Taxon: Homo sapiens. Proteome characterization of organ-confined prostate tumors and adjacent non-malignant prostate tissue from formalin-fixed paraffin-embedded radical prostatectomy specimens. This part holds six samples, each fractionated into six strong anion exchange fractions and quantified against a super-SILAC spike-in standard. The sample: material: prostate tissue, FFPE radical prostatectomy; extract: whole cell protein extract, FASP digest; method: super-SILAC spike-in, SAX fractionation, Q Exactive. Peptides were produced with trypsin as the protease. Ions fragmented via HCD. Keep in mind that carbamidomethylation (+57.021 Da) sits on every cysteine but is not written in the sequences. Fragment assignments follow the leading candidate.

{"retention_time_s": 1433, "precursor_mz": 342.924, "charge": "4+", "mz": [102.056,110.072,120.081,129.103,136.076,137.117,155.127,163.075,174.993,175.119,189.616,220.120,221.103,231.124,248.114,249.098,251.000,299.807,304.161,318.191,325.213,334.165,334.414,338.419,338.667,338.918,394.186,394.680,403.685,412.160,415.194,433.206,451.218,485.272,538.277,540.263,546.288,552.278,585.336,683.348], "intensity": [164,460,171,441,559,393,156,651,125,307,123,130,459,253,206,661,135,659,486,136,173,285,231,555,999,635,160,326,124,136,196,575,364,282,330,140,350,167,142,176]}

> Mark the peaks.
ion	m/z
y1	175.12
y2	304.16
y3	433.21
y4	546.29
y5	683.35
y8(2+)	552.28
y3-H2O	415.19
b2-H2O	248.11
b2-NH3	249.10
b3-NH3	412.16
b6-NH3(2+)	403.69
prec-H2O(4+)	338.42
prec-NH3(4+)	338.67
imm. E	102.06
imm. H	110.07
imm. Y	136.08
prec-NH3(4+) 13C	338.92

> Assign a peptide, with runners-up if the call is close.
#1 QHYEKHLEER, 0.99